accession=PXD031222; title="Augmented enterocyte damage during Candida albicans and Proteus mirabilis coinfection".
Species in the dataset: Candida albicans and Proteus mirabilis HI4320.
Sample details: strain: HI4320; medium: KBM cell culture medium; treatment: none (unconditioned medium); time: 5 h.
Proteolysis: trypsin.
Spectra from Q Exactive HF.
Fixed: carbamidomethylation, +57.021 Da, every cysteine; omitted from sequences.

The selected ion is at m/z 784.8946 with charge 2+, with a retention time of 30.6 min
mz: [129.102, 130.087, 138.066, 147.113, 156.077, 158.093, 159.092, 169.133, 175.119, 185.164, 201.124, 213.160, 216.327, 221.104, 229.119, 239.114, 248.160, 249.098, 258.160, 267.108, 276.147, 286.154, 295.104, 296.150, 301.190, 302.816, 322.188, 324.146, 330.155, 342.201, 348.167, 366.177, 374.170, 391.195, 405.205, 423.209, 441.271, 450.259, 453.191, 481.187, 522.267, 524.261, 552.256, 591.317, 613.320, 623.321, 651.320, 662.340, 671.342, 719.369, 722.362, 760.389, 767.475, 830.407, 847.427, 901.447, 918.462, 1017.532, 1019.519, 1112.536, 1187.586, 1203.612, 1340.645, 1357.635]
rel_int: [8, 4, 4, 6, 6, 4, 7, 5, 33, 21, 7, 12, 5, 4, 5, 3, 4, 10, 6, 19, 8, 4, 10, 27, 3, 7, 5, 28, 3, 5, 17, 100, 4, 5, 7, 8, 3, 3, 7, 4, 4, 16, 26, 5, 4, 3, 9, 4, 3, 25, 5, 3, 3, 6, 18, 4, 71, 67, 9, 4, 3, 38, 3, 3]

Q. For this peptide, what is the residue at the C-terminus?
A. Arginine [R].

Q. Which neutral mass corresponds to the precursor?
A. 1567.775 Da, where the mass equals 2 times (m/z − 1.00728).

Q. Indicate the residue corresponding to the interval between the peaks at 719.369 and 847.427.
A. Measured gap 128.058 versus residue mass 128.059: a match to glutamine (Q).

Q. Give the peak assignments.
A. 366.177 = b(3)+; 918.462 = y(9)+; 1017.532 = y(10)+; 1203.612 = y(11)+; 175.119 = y(1)+; 324.146 = int. HW; 296.150 = int. HW-CO; 552.256 = b(4)+; 719.369 = y(7)+; 267.108 = int. EH; 847.427 = y(8)+; 348.167 = b(3)-H2O+; 524.261 = a(4)+; 249.098 = int. EH-H2O; 651.320 = b(5)+; 159.092 = W immonium; 453.191 = int. EHW; 201.124 = a(2)+; 830.407 = y(8)-NH3+; 391.195 = y(3)+; 229.119 = b(2)+; 722.362 = b(6)+; 286.154 = y(2)-H2O+; 374.170 = y(3)-NH3+; 158.093 = y(1)-NH3+; 239.114 = int. EH-CO

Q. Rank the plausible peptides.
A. VEHWVAQGATVSER - 99%

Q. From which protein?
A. Small ribosomal subunit protein bS16 (rpsP, B4EUW4, Proteus mirabilis), residues 57 to 70.

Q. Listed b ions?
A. b2, b3, b4, b5 and b6.